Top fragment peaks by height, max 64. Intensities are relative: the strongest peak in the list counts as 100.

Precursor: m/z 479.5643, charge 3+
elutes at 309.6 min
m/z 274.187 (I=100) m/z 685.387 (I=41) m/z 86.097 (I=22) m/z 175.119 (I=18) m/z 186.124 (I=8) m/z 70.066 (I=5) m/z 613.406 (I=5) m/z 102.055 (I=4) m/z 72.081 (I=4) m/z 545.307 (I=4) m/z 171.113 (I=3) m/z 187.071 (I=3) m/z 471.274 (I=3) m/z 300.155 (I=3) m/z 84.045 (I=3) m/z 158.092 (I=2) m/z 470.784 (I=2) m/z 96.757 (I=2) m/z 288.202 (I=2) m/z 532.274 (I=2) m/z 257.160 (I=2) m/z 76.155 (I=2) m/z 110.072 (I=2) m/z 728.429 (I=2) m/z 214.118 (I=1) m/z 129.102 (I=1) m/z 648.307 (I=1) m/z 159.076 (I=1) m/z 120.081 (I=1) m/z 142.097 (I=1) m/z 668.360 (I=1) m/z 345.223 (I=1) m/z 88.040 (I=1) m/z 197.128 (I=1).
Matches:
#1 IDHPNAAGEDEIR: 90%
Formula: C59H93N19O23
Error: +1.3 ppm
Share of listed intensity explained: 25%
Backbone bonds with an ion: 4 of 12
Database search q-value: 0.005
Protein: small monomeric GTPase (TRIADDRAFT_63191, B3RI97)
Position in protein: 131-143
Assignments:
86.097: immonium L/I
175.119: y1+
70.066: immonium P
102.055: immonium E
84.045: immonium E-H2O
158.092: y1-NH3+
288.202: y2+
532.274: y4+
110.072: immonium H
648.307: b6+
88.040: immonium D

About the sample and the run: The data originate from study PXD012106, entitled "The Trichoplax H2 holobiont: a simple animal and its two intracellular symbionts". Source organism: Trichoplax sp. H2. Experimental condition: material: whole animals. Digestion protease: trypsin. Setup: Q Exactive, HCD.